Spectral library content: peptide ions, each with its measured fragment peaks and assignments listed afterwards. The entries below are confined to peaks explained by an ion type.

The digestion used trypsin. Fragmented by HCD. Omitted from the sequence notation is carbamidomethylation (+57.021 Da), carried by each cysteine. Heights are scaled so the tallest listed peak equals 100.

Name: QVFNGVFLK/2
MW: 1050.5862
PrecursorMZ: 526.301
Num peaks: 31
84.045 11 imm. Q-NH3
84.081 23 imm. K-NH3
86.097 44 imm. L/I
87.056 7 imm. N
101.071 8 a1
120.081 100 imm. F
129.102 23 y1-H2O
130.086 18 y1-NH3
147.113 29 y1
172.072 3 NG internal
200.139 21 a2
210.123 8 b2-H2O
228.134 5 b2
233.164 7 FL-CO internal
242.186 2 y2-H2O
260.196 9 y2
261.159 2 FL internal
262.118 4 FN internal
271.140 7 NGV internal
304.165 4 GVF internal
319.140 7 FNG internal
407.265 11 y3
418.206 4 VFNG internal
528.256 7 b5-H2O
529.245 3 b5-NH3
563.354 4 y5
627.324 6 b6-H2O
660.374 2 y6-NH3
677.398 5 y6
774.393 3 b7-H2O
824.468 3 y7
Conf.: almost certain, 99%

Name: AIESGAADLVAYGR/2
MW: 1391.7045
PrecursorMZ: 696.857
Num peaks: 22
102.055 32 imm. E
112.087 15 imm. R-NH3
136.076 83 imm. Y
157.134 100 a2
158.092 19 y1-NH3
175.119 67 y1
185.129 38 b2
198.087 13 SGA-H2O internal
216.099 12 SGA internal
232.140 15 y2
256.093 14 ESG-H2O internal
274.103 8 ESG internal
300.156 8 ADL internal
395.201 8 y3
466.239 13 y4
565.309 11 y5
678.392 23 y6
793.426 12 y7
864.449 11 y8
992.506 9 y10
1079.546 20 y11
1208.571 8 y12
Conf.: almost certain, 99%

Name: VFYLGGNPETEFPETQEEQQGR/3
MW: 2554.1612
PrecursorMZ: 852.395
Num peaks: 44
199.108 54 PE-CO internal
203.102 6 ET-CO internal
212.103 14 NP internal
213.087 16 ET-H2O internal
219.149 75 a2
227.103 89 PE internal
229.094 6 GGN internal
230.114 13 TQ internal
231.096 20 ET internal
232.141 28 y2
240.097 12 QE-H2O internal
247.144 78 b2
249.160 16 YL-CO internal
258.109 9 QE internal
277.155 11 YL internal
310.139 45 PET-H2O internal
328.150 38 PET internal
341.147 9 NPE internal
342.179 8 LGGN internal
343.174 7 y3-NH3
360.196 17 y3
410.208 34 b3
456.209 6 PETQ internal
457.193 19 PETE internal
471.236 7 y4-NH3
488.261 27 y4
592.770 7 y10-NH3(2+)
601.277 17 y10(2+)
617.300 32 y5
728.327 6 y6-H2O
734.358 6 b7-NH3
746.342 34 y6
751.370 7 b7
857.383 11 y7-NH3
874.403 20 y7
975.448 46 y8
977.464 9 b9
1086.485 10 y9-H2O
1104.487 24 y9
1183.544 14 y10-H2O
1184.533 11 y10-NH3
1201.545 100 y10
1348.618 16 y11
1578.718 6 y13
Conf.: almost certain, 99%

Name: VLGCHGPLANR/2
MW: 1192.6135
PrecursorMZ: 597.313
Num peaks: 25
86.097 100 imm. L/I
87.056 5 imm. N
110.072 76 imm. H
112.087 9 imm. R-NH3
127.087 11 GP-CO internal
133.043 17 imm. C(cam)
143.118 15 LG-CO internal
155.082 7 GP internal
157.134 21 LA-CO internal
158.092 7 y1-NH3
167.093 7 HG-CO internal
171.113 6 LG internal
175.119 34 y1
185.129 5 LA internal
185.165 22 a2
195.089 8 HG internal
213.160 11 b2
355.119 5 GCH internal
360.200 5 y3
382.712 14 y7(2+)
491.234 5 y9(2+)
570.337 16 y5
627.359 36 y6
764.416 13 y7
981.471 14 y9
Conf.: almost certain, 99%

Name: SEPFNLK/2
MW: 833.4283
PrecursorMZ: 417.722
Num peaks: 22
60.045 35 a1
70.066 87 imm. P
84.045 14 imm. E-H2O
84.081 37 imm. K-NH3
86.097 100 imm. L/I
87.056 23 imm. N
102.055 30 imm. E
120.081 32 imm. F
129.102 37 y1-H2O
130.086 19 y1-NH3
147.113 31 y1
189.087 85 a2
199.071 8 b2-H2O
217.082 44 b2
260.197 10 y2
309.683 13 y5(2+)
357.214 7 y3-NH3
359.171 49 PFN internal
374.239 12 y3
472.255 7 PFNL internal
521.308 18 y4
618.359 16 y5
Conf.: highly likely, 95%

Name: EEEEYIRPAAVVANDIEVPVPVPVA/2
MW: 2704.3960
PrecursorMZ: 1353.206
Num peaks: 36
189.123 7 y2
197.128 98 VP internal
215.139 4 IE-CO internal
230.076 4 ND internal
240.133 5 PAA internal
241.082 4 b2-H2O
243.133 3 IE internal
259.092 4 b2
268.165 3 y3-H2O
286.175 100 y3
294.180 21 PVP internal
296.196 3 VPV internal
301.113 4 AND internal
339.203 3 PAAV internal
343.161 3 NDI internal
393.249 19 VPVP internal
400.183 3 VAND internal
482.297 14 y5
678.418 3 y7
949.423 5 b7
1188.557 3 b10
1269.612 3 b11-H2O
1287.622 5 b11
1386.698 5 b12
1400.769 3 y14-H2O
1457.717 3 b13
1668.795 3 b15-H2O
1669.774 5 b15-NH3
1686.787 19 b15
1900.929 5 a17
1910.894 4 b17-H2O
1928.924 19 b17
1999.989 12 a18
2027.978 8 b18
2196.114 15 a20
2224.097 4 b20
Conf.: almost certain, 99%